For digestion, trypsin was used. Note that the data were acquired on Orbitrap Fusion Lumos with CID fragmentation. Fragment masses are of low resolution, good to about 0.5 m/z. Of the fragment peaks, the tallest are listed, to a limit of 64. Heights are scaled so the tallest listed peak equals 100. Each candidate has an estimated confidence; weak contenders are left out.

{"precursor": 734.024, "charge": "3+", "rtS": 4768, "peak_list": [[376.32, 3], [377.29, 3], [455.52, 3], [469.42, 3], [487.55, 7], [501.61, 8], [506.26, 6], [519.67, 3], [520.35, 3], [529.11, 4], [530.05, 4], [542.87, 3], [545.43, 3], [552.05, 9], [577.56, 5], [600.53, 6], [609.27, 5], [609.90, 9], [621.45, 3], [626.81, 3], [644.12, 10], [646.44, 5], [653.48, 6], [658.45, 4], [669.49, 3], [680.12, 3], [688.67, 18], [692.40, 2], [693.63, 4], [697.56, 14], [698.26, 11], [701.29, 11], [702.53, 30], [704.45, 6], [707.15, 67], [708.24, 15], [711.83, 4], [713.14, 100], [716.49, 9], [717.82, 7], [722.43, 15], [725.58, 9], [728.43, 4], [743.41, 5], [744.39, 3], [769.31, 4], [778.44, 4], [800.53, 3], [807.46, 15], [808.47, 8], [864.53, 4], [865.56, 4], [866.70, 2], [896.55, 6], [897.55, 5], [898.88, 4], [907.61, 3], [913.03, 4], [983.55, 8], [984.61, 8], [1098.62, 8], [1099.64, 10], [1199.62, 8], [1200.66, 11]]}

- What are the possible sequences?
  [+229.1629]-FPM[+15.9949]ADGHTDSYSTSAVLR, near certain, 99%

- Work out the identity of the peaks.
  545.43 y5 | 646.44 y6 | 896.55 y8 | 1098.62 y10 | 697.56 y13^2 | 377.29 b1 | 621.45 b3 | 692.40 b4 | 807.46 b5 | 864.53 b6 | 552.05 b8^2 | 907.61 b15^2 | 716.49 y7-NH3 | 644.12 b10-H2O^2 | 725.58 b11-H2O^2 | 983.55 y9 or b7-H2O | 808.47 b5+i

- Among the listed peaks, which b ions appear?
  b1, b3, b4, b5, b6, b8 and b15.

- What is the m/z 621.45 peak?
  m/z 621.45 is assigned as b3, that is, the first 3 residues (FPM), charge 1+.